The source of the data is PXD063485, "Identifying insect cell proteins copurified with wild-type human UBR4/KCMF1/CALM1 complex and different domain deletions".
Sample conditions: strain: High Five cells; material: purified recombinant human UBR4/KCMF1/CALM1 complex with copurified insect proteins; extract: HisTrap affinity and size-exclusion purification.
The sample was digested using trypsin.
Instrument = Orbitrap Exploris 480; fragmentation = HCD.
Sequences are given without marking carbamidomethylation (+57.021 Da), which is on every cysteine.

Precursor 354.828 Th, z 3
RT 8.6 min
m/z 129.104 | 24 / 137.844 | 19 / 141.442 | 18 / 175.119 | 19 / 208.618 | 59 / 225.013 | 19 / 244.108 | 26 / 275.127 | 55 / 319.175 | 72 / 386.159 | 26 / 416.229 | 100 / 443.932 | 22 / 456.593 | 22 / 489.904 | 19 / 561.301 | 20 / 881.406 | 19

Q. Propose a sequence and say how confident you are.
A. HHEENPSGR
Est. probability: 0.99

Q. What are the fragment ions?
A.
  175.119 y1
  319.175 y3
  416.229 y4
  208.618 y4^2
  275.127 b2
  386.159 b3-18